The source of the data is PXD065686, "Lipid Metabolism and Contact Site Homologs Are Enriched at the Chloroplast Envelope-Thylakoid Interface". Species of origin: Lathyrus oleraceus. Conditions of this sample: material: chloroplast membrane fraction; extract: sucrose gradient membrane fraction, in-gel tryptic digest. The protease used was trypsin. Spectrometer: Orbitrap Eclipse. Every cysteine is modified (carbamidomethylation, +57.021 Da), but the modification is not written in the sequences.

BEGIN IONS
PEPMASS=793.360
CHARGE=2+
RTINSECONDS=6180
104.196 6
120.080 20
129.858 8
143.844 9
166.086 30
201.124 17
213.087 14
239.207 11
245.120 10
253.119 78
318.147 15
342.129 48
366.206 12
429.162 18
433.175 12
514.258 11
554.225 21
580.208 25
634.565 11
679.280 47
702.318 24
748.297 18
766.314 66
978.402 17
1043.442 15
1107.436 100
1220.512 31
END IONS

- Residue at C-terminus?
  Residue: phenylalanine (F).

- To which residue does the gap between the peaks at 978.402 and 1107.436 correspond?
  The gap is 129.034, which matches glutamate (E), residue mass 129.043.

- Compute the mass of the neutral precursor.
  Computed: 1584.705 Da. Method: (m/z − 1.00728) × 2.

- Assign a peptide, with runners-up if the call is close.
  M[Oxidation]AVDM[Oxidation]VSPDEILSF (high)

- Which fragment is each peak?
  imm. F	120.08
y1	166.09
internal LS	201.12
internal PD	213.09
y2	253.12
b3	318.15
internal PDE	342.13
y3	366.21
internal SPDE	429.16
b4	433.18
b5	580.21
b6	679.28
b7-CH4SO	702.32
b7-H2O	748.30
b7	766.31
b9	978.40
b10-CH4SO	1043.44
b10	1107.44
b11	1220.51

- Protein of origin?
  Uncharacterized protein (KIW84_061605, A0A9D4W4R7, Pisum sativum), residues 275 to 288.

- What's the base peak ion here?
  The identity of the m/z 1107.436 peak is b10: the first 10 residues (MAVDMVSPDE), charge 1+.

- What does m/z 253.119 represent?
  m/z 253.119 corresponds to y2, i.e. the last 2 residues (SF), charge 1+.